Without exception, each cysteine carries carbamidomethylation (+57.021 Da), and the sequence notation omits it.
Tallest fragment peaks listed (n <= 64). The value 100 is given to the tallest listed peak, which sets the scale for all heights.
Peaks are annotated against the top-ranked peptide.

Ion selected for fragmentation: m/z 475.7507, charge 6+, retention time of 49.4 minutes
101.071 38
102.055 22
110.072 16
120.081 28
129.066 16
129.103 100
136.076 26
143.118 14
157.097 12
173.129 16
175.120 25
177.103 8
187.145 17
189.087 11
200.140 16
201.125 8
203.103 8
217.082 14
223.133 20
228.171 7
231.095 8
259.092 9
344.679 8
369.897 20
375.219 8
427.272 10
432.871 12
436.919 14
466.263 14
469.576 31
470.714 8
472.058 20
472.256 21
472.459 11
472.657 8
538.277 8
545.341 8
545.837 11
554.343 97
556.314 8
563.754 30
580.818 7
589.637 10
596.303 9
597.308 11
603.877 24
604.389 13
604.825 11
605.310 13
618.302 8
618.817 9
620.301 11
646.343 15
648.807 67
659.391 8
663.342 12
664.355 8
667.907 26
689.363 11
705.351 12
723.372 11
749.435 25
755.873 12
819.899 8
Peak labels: 175.12 y1; 223.13 y3++; 344.68 y5++; 470.71 y7++; 563.75 y9++; 620.30 y10++; 648.81 y11++; 432.87 y11+++; 705.35 y12++; 755.87 y13++; 819.90 y14++; 589.64 y15+++; 646.34 y17+++; 689.36 y18+++; 228.17 b2; 427.27 b5; 101.07 Imm-Q; 102.06 Imm-E; 110.07 Imm-H
Call: VKGAAQGATEAVKQTLGLGEHDQDNRR (confident)
Observed mass: 2848.461 Da
Residues the ladder does not order: V1-K2, G3-A5, Q6-T9, A11-V12, G19-E20, H21-D22, Q23-D24, N25-R26

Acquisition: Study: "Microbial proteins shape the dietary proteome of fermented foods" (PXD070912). The sample: material: tempeh; extract: SDS lysate, S-Trap tryptic peptides. Digested with trypsin. The mass spectrometer used was Orbitrap Exploris 480, with HCD as the fragmentation method.